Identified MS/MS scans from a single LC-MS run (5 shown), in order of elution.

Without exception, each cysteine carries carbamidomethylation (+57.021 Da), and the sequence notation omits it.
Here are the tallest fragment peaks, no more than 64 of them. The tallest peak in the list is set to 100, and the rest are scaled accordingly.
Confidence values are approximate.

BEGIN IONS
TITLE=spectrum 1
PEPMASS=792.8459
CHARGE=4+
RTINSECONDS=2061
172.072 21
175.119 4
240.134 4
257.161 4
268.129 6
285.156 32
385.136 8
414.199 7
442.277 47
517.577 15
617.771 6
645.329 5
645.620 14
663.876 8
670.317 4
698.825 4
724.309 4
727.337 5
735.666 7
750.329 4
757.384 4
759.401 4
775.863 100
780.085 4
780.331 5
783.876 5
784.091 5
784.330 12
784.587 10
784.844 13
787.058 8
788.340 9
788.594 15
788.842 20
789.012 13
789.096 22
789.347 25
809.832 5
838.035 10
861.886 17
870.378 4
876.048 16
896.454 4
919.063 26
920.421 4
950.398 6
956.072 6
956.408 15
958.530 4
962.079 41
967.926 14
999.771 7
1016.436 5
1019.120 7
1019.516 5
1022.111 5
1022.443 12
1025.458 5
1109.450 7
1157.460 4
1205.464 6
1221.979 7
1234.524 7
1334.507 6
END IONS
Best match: NGLEENFCRNPDGDPGGPWCHTTDPAVR, probability 99%
Labelled peaks: 172.072 (b_2), 175.119 (y_1), 257.161 (a_3), 268.129 (b_3-NH3), 285.156 (b_3), 385.136 (int. PDGD), 414.199 (b_4), 442.277 (y_4), 517.577 (y_14³⁺), 617.771 (b_10²⁺), 645.620 (y_18³⁺), 670.317 (y_11²⁺), 698.825 (y_12²⁺), 727.337 (y_13²⁺), 735.666 (y_20³⁺), 759.401 (y_7), 775.863 (y_14²⁺), 788.340 (parent-H2O⁴⁺), 788.594 (parent-NH3⁴⁺), 788.842 (parent-NH3⁴⁺ iso1), 789.012 (y_21³⁺), 789.096 (parent-NH3⁴⁺ iso2), 789.347 (parent-NH3⁴⁺ iso3), 809.832 (b_14²⁺), 838.035 (y_22³⁺), 861.886 (y_16²⁺), 876.048 (y_23³⁺), 896.454 (y_8), 919.063 (y_24³⁺), 962.079 (y_25³⁺), 967.926 (y_18²⁺), 999.771 (y_26³⁺), 1016.436 (y_19-NH3²⁺), 1234.524 (b_10)

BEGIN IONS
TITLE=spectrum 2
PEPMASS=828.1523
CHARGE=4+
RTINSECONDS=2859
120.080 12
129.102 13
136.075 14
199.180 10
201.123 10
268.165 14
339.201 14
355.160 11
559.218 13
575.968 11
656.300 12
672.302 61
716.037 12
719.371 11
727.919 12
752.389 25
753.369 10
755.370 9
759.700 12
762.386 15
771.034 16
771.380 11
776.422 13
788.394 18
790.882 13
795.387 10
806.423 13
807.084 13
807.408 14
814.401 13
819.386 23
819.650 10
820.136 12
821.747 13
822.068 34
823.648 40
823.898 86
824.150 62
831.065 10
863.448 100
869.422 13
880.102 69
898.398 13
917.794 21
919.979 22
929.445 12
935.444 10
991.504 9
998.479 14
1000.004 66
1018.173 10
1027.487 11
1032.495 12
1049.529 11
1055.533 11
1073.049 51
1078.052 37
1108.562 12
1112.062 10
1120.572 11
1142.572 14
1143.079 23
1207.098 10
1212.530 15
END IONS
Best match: CPSDVLPEQEGVCLPLSRHTVDMLQCLR, probability 90%
Labelled peaks: 201.123 (int. LS), 355.160 (int. PEQ), 559.218 (b_5), 575.968 (y_14³⁺), 672.302 (b_6), 823.648 (parent-H2O⁴⁺), 823.898 (parent-NH3⁴⁺), 824.150 (parent-NH3⁴⁺ iso1), 863.448 (y_14²⁺), 880.102 (y_22³⁺), 898.398 (b_8), 917.794 (y_23³⁺), 935.444 (y_7), 1000.004 (y_16²⁺), 1018.173 (y_26³⁺), 1078.052 (y_18²⁺), 1142.572 (y_19²⁺), 1143.079 (y_19²⁺ iso1), 1212.530 (b_11)

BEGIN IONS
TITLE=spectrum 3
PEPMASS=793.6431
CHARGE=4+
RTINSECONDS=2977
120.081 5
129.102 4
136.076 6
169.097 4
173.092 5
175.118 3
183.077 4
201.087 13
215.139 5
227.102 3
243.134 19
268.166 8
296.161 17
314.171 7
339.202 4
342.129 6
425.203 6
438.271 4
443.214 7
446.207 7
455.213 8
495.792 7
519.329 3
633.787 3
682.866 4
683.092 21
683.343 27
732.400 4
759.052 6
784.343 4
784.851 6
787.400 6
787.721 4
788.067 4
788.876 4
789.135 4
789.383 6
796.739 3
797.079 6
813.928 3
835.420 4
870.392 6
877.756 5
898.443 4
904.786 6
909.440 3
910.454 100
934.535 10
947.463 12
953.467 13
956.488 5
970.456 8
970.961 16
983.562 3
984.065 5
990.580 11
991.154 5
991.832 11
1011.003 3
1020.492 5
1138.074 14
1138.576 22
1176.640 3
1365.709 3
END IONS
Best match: EALEPEDIPHEADVYVSTGEPFLNPFKK, probability 90%
Labelled peaks: 120.081 (immonium F), 129.102 (y_1-H2O), 136.076 (immonium Y), 173.092 (a_2), 183.077 (b_2-H2O), 201.087 (b_2), 215.139 (int. LE-CO), 227.102 (int. EP), 243.134 (int. LE), 296.161 (b_3-H2O), 314.171 (b_3), 342.129 (int. PED), 425.203 (b_4-H2O), 443.214 (b_4), 455.213 (int. PEDI), 495.792 (y_8²⁺), 519.329 (y_4), 682.866 (y_12²⁺), 732.400 (y_13²⁺), 759.052 (y_20³⁺), 784.343 (b_7), 789.135 (parent-H2O⁴⁺), 789.383 (parent-NH3⁴⁺), 796.739 (y_21³⁺), 797.079 (y_21³⁺ iso1), 813.928 (y_14²⁺), 910.454 (y_24³⁺), 953.467 (y_25³⁺), 956.488 (y_17²⁺), 990.580 (y_8), 991.154 (y_26³⁺), 1138.074 (y_20²⁺), 1138.576 (y_20²⁺ iso1), 1176.640 (y_10)

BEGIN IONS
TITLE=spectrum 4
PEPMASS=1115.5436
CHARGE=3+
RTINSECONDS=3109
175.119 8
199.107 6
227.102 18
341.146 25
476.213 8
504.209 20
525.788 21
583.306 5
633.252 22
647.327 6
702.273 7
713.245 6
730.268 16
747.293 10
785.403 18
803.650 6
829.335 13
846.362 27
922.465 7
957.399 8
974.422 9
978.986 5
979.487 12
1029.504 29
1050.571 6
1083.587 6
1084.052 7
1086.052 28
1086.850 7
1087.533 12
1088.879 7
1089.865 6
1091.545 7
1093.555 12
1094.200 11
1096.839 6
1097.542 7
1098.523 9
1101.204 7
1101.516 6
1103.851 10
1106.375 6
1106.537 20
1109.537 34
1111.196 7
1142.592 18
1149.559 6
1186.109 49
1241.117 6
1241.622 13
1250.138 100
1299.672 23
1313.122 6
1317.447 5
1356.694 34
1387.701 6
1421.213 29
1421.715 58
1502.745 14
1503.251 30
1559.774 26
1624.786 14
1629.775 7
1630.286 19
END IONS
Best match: PENYENVQSLLTNCIYLQDSEVTVRGFR, probability 99%
Labelled peaks: 175.119 (y_1), 199.107 (a_2), 227.102 (b_2), 341.146 (b_3), 476.213 (a_4), 504.209 (b_4), 525.788 (y_9²⁺), 583.306 (y_10²⁺), 633.252 (b_5), 647.327 (y_11²⁺), 730.268 (b_6-NH3), 747.293 (b_6), 785.403 (y_13²⁺), 829.335 (b_7-NH3), 846.362 (b_7), 957.399 (b_8-NH3), 974.422 (b_8), 978.986 (y_16²⁺), 979.487 (y_16²⁺ iso1), 1029.504 (y_17²⁺), 1050.571 (y_9), 1086.052 (y_18²⁺), 1109.537 (parent-H2O³⁺), 1142.592 (y_19²⁺), 1186.109 (y_20²⁺), 1241.622 (y_21-NH3²⁺), 1250.138 (y_21²⁺), 1299.672 (y_22²⁺), 1356.694 (y_23²⁺), 1421.213 (y_24²⁺), 1421.715 (y_24²⁺ iso1), 1502.745 (y_25²⁺), 1503.251 (y_25²⁺ iso1), 1559.774 (y_26²⁺)

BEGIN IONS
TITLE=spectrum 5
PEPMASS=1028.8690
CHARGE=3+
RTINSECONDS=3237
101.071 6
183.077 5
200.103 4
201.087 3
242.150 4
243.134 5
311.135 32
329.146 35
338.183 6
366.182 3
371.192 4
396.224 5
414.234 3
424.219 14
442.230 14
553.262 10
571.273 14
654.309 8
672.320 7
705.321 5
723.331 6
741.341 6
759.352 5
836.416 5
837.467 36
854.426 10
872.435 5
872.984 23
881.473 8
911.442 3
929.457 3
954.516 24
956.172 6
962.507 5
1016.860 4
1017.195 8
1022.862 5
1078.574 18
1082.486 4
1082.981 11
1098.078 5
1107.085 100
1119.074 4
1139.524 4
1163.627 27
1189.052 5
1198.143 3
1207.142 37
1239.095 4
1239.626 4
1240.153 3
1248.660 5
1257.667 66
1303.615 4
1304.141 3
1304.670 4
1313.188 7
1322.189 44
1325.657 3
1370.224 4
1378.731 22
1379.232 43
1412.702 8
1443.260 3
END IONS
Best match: EAQLETSLGTFYAPTRPLLDSTILEYR, probability 99%
Labelled peaks: 101.071 (immonium Q), 183.077 (b_2-H2O), 200.103 (int. AQ), 201.087 (b_2), 242.150 (int. QL), 243.134 (int. LE), 311.135 (b_3-H2O), 329.146 (b_3), 338.183 (y_2), 371.192 (int. QLE), 414.234 (a_4), 424.219 (b_4-H2O), 442.230 (b_4), 553.262 (b_5-H2O), 571.273 (b_5), 654.309 (b_6-H2O), 672.320 (b_6), 741.341 (b_7-H2O), 759.352 (b_7), 837.467 (y_14²⁺), 854.426 (b_8-H2O), 872.435 (b_8), 872.984 (y_15²⁺), 881.473 (y_7), 911.442 (b_9-H2O), 929.457 (b_9), 954.516 (y_16²⁺), 1022.862 (parent-H2O³⁺), 1078.574 (y_18²⁺), 1098.078 (y_19-H2O²⁺), 1107.085 (y_19²⁺), 1163.627 (y_20²⁺), 1198.143 (y_21-H2O²⁺), 1207.142 (y_21²⁺), 1248.660 (y_22-H2O²⁺), 1257.667 (y_22²⁺), 1313.188 (y_23-H2O²⁺), 1322.189 (y_23²⁺), 1370.224 (y_24-NH3²⁺), 1378.731 (y_24²⁺), 1379.232 (y_24²⁺ iso1)

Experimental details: Experimental condition: run type: standard. Fragmentation method: HCD. Source: synthetic peptides.